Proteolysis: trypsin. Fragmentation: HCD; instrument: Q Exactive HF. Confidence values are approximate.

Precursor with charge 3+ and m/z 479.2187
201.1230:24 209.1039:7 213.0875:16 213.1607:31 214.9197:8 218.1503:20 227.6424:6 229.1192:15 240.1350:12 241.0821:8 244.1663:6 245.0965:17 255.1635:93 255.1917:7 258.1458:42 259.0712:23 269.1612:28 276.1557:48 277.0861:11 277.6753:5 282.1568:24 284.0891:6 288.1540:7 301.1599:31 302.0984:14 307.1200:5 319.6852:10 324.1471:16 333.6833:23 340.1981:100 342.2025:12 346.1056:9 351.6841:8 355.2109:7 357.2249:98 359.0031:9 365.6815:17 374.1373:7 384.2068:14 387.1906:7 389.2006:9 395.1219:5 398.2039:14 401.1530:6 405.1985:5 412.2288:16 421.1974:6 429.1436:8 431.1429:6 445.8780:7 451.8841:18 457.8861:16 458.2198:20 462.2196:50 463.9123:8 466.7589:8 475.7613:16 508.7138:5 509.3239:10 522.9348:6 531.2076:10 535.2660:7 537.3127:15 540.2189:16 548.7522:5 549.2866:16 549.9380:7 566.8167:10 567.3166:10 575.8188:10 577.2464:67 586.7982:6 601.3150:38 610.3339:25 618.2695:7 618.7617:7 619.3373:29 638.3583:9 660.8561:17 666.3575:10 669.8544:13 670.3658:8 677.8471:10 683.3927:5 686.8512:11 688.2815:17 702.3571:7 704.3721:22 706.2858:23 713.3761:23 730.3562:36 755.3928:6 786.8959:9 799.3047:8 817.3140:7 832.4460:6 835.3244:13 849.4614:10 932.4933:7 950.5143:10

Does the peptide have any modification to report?
Yes. Modification entry: lactylation on K1 and oxidation on M4.

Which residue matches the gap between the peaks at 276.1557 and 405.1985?
The gap amounts to 129.0428; the matching residue is glutamate (E) at residue mass 129.0426.

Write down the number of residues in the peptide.
It has 11 residues.

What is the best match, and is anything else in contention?
K(+72.02)RPM(+15.99)EEDGEEK
ID confidence: probable
Lower-ranked matches: none

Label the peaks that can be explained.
[(227.64, "b3++"), (258.15, "y2-H2O+"), (276.16, "y2+"), (284.09, "int EDG-H2O"), (301.16, "b4++"), (302.10, "int EDG"), (340.20, "b2-NH3+"), (357.22, "b2+"), (365.68, "b5++"), (374.14, "int PM(+15.99)E"), (387.19, "y3-H2O+"), (405.20, "y3+"), (421.20, "b6-H2O++"), (431.14, "int EEDG"), (457.89, "precursor-CH4SO+++"), (458.22, "precursor-CH4SO+++ isotope"), (462.22, "y4+"), (531.21, "y9-H2O++"), (537.31, "b4-CH4SO+"), (540.22, "y9++"), (577.25, "y5+"), (601.32, "b4+"), (618.27, "y10++"), (666.36, "b5-CH4SO+"), (688.28, "y6-H2O+"), (702.36, "a5+"), (706.29, "y6+"), (730.36, "b5+"), (817.31, "y7-H2O+"), (835.32, "y7+")]

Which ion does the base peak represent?
You are looking at b2-NH3+ at m/z 340.1981, which corresponds to the first 2 residues (KR), charge 1+ after loss of ammonia.